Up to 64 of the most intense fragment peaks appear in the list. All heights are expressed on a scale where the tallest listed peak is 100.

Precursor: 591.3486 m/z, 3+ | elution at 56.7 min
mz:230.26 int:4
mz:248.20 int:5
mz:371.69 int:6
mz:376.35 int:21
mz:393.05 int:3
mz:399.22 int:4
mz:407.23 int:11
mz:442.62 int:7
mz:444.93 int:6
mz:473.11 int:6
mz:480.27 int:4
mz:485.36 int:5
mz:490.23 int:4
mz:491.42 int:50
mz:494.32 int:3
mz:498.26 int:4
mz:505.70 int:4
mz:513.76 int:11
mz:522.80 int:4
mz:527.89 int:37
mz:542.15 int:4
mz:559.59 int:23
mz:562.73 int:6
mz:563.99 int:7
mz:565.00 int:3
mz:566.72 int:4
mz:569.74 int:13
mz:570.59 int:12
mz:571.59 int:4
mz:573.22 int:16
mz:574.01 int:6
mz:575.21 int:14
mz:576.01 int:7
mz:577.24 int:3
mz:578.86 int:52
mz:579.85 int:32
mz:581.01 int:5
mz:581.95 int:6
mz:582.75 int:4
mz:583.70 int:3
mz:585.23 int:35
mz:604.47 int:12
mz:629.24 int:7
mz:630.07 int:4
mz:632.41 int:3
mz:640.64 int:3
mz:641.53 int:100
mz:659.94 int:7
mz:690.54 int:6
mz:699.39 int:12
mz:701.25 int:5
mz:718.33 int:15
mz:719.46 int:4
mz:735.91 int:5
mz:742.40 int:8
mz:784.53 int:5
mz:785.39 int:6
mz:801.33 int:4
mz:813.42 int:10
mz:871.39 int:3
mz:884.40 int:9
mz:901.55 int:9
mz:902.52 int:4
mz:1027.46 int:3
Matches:
* [+229.1629]-AEAQIAAK[+42.0106]NLDK[+229.1629] - near certain, 99%
Formula: C72[13C]8H136N18[15N]2O24 | Calculated mass: 1771.0245 Da | Share of listed intensity explained: 41% | Protein match: Aspartate aminotransferase, mitochondrial (GOT2, P00505) | Location: 83-94 | Protein's organism: Homo sapiens
Peak identities: 641.53 (b10²⁺), 491.42 (y2 or y11³⁺), 527.89 (b8²⁺), 376.35 (y1), 718.33 (y4), 604.47 (y3), 407.23 (b6²⁺), 813.42 (b6), 884.40 (b7), 742.40 (b5), 629.24 (b4), 480.27 (y6²⁺), 719.46 (y4 13C)

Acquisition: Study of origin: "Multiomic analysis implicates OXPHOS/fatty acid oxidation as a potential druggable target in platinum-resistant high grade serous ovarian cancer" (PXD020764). Biological source: Homo sapiens. Experimental condition: material: cells; health: high grade serous ovarian cancer; extract: acetyl-lysine peptide enrichment (acetylome); multiplexed conditions: cell line pairs (platinum-sensitive and resistant), carboplatin 8 h, 24 h or vehicle, plus bridge channel. Digested with trypsin. Spectra were acquired by CID fragmentation; the instrument was Orbitrap Fusion. Fragments were measured at unit resolution, so match them within 0.5 m/z.